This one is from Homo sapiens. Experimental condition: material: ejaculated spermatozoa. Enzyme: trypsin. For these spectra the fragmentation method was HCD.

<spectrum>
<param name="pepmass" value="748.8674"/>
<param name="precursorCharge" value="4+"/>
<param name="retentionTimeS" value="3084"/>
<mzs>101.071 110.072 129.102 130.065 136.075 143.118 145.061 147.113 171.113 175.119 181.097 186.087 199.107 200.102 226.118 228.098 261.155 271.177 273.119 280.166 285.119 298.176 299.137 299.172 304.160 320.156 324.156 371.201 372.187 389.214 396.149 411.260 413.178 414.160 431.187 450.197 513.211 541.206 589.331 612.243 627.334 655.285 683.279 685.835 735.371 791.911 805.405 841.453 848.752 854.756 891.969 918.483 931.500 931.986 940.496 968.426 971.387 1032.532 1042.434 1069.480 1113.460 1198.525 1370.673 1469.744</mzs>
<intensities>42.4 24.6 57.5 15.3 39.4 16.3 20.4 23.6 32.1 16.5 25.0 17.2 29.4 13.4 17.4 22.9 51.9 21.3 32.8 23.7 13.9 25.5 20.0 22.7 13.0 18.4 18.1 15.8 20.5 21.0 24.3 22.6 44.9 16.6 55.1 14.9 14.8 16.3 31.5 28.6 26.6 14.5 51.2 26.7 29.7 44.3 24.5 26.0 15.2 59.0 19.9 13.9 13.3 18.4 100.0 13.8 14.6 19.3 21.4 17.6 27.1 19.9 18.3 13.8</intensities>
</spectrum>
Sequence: GTSGQPPEGC(cam)AAPTVIVSNHNLTDTVQNK
Assignment confidence: 99%
PTMs: carbamidomethylation on C10
Calculated mass: 2991.4356 Da
Mass error: +1.6 ppm
Source protein: A-kinase anchor protein 3 (AKAP3, O75969)
Location: 743-771
Observed mass: 2991.440 Da
Residues the ladder does not order: G1-Q5, P6-C10, S18-H20, T23-D24, T25-V26
Ions assigned:
- y1, 147.11
- y2, 261.16
- y3, 389.21
- y5, 589.33
- y7, 805.41
- y8, 918.48
- y9, 1032.53
- y12, 1370.67
- y12++, 685.84
- y13, 1469.74
- y13++, 735.37
- y14++, 791.91
- y15++, 841.45
- y16++, 891.97
- y17++, 940.50
- y17+++, 627.33
- y24+++, 854.76
- b5, 431.19
- b10, 971.39
- b11, 1042.43
- b12, 1113.46
- y1-H2O, 129.10
- y3-H2O, 371.20
- y3-NH3, 372.19
- y17-H2O++, 931.50
- y17-NH3++, 931.99
- b3-H2O, 228.10
- b4-H2O, 285.12
- b5-H2O, 413.18
- b5-NH3, 414.16
- internal SG, 145.06
- internal PT-CO, 171.11
- internal PT-H2O, 181.10
- internal GQ, 186.09
- internal PT, 199.11
- internal QP, 226.12
- internal SGQ, 273.12
- internal PTV-H2O, 280.17
- internal PTV, 298.18
- internal PPE, 324.16
- internal PTVI, 411.26
- internal PPEGC(cam), 541.21
- internal PPEGC(cam)A, 612.24
- Q immonium, 101.07
- H immonium, 110.07